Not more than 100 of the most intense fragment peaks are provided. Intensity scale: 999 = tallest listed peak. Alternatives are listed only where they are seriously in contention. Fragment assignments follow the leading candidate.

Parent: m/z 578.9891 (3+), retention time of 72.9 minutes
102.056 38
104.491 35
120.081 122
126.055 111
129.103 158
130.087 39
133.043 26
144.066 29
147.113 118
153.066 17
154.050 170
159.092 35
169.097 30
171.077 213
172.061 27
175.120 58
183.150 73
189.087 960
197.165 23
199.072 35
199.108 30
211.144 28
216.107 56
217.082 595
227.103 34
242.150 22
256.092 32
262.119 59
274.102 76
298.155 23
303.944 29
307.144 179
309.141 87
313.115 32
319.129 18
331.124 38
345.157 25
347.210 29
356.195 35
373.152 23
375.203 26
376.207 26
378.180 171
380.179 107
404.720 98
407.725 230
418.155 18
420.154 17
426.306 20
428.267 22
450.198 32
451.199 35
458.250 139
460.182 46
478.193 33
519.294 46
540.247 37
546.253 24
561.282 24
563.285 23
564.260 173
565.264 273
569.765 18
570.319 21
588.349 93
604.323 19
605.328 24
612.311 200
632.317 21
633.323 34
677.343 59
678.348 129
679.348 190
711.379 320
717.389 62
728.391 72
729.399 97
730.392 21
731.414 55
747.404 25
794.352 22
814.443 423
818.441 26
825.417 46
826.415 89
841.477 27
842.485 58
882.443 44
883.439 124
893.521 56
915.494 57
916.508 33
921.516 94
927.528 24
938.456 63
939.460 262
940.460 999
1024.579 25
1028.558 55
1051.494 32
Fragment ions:
- y1, 175.120
- y5, 588.349
- y6, 717.389
- y7, 814.443
- y7 2+, 407.725
- y8, 927.528
- y9, 1024.579
- b6, 612.311
- b7, 711.379
- b7 2+, 356.195
- b8 2+, 404.720
- b9, 921.516
- a9, 893.521
- immonium E, 102.056
Candidate: RPGSVDVPLPESNIVR
Chance of being right: 90%
Mods: none; Matched intensity: 19%; Cleavages seen: 7 of 15; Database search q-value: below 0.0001; Measured neutral mass: 1733.945 Da; Stretches of unproven order: R1-D6, S12-V15
Likely interfering peptide: SEGGFIWAC[+57.0215]K, 2+, precursor 577.77. Ions: y1 147.113, b2 217.082, b3 274.102, y2 307.144, b4 331.124, y3 378.180, b5 478.193, y4 564.260, y5 677.343, y8 938.456

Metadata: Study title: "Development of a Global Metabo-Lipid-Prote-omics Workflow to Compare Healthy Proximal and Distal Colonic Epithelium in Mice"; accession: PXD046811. Source organism: Mus musculus. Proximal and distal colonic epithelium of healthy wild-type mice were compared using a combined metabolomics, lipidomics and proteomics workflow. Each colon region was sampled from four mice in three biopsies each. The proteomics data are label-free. Sample details: genotype: wild type; health: healthy. Proteins were cut into peptides with trypsin. Instrument: Q Exactive HF-X, HCD.